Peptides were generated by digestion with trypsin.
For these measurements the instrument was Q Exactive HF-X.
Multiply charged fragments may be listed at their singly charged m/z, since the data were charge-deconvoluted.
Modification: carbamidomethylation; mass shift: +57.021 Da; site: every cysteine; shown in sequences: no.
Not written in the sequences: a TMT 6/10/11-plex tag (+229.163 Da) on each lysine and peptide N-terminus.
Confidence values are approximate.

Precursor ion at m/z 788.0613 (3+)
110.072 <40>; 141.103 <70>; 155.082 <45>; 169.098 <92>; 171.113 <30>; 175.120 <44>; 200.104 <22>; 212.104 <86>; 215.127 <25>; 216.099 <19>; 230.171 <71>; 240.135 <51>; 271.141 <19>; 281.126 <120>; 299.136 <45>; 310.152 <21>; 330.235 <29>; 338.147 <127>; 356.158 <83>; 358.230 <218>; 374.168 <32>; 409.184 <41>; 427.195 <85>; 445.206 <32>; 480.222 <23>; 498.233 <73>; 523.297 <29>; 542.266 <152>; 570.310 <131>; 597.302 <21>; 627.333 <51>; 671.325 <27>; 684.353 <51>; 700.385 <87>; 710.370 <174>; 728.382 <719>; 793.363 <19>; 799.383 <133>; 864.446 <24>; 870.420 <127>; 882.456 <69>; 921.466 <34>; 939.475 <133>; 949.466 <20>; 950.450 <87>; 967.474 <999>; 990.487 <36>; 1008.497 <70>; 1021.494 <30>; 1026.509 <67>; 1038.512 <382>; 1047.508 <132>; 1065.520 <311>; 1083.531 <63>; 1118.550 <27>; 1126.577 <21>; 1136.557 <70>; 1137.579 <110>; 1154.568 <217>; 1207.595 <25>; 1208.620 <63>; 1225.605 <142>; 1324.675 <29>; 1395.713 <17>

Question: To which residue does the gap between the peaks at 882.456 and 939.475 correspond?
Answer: That is a gap of 57.019, so it matches glycine (G) (residue mass 57.021).

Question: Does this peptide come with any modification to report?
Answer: No, there is none to report.

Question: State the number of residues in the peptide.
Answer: Length: 24 residues.

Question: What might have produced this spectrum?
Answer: QPDGTPGGSGAAVAPAAGQGSHSR 0.99

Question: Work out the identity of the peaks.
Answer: 110.072 [imm(H)]; 141.103 [int AP-CO]; 155.082 [int PG]; 169.098 [int AP]; 171.113 [int AV]; 175.120 [y1]; 200.104 [int GAA]; 212.104 [int PGG]; 216.099 [int SGA]; 230.171 [cleaved tag]; 240.135 [int APA]; 299.136 [int PGGS]; 330.235 [a1]; 356.158 [int PGGSG]; 358.230 [b1]; 427.195 [int PGGSGA]; 570.310 [b3]; 627.333 [b4]; 671.325 [y6]; 700.385 [a5]; 710.370 [b5-H2O]; 728.382 [b5]; 799.383 [y8]; 864.446 [b7-H2O]; 870.420 [y9]; 882.456 [b7]; 921.466 [b8-H2O]; 939.475 [b8]; 949.466 [y10-H2O]; 950.450 [y10-NH3]; 967.474 [y10]; 1008.497 [b9-H2O]; 1026.509 [b9]; 1038.512 [y11]; 1065.520 [b10-H2O]; 1083.531 [b10]; 1126.577 [a11]; 1136.557 [b11-H2O]; 1137.579 [y12]; 1154.568 [b11]; 1207.595 [b12-H2O]; 1208.620 [y13]; 1225.605 [b12]; 1324.675 [b13]; 1395.713 [b14]

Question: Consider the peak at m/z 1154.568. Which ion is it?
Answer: The ion at m/z 1154.568 is b11, corresponding to the first 11 residues (QPDGTPGGSGA), charge 1+.

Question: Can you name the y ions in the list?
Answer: y1, y6, y8, y9, y10, y11, y12 and y13.

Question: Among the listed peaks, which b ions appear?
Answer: b1, b3, b4, b5, b7, b8, b9, b10, b11, b12, b13 and b14.